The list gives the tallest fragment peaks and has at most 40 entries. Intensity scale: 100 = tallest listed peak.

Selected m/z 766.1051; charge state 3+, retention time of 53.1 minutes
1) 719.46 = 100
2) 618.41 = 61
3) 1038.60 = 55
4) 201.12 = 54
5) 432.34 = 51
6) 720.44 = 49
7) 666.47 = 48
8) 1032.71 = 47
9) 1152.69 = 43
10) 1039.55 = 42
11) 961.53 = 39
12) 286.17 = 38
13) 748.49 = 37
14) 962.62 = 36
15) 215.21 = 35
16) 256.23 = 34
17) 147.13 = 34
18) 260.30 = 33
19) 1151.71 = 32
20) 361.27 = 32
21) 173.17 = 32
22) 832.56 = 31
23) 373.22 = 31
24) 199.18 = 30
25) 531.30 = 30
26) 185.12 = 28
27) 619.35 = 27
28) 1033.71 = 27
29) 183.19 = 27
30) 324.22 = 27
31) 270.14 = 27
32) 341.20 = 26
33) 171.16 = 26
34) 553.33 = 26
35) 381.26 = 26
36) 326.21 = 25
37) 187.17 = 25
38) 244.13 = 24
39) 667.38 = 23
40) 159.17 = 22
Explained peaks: 147.13 = y1, 171.16 = b2, 260.30 = y2, 286.17 = b3, 326.21 = b4-NH3, 361.27 = y3, 432.34 = y4, 531.30 = y5, 553.33 = b6, 618.41 = y6, 619.35 = y6+i, 666.47 = b7, 667.38 = b7+i, 719.46 = y7, 720.44 = y7+i, 832.56 = y8, 961.53 = y9, 1032.71 = y10, 1033.71 = y10+i, 1038.60 = b11, 1039.55 = b11+i, 1151.71 = b12
Candidate sequences:
#1 VADGPLLTVGDILAELTSVATLK (high, 99%)
PTMs: none | Theoretical neutral mass: 2295.2937 Da | Precursor mass error: -0.1 ppm | Backbone bonds with an ion: 16 of 22 | Residues the ladder does not order: V1-A2, G4-L6, T8-D11

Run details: Sample from Apis mellifera. Hemolymph hemocytes pelleted, washed with EDTA-DPBS or EDTA-ABC, cell-surface shaving with trypsin 1 h at 37°C, supernatant further digested 16 h, Omix tip cleanup; nano LC (uPAC column) on Orbitrap Exploris 240, 60 min DDA shotgun. Sample conditions: material: hemocytes; extract: cell-surface tryptic shaving peptides. Digestion enzyme: trypsin. Which instrument and fragmentation? Orbitrap Exploris 240 and HCD. MS2 resolution: low (0.5 m/z tolerance).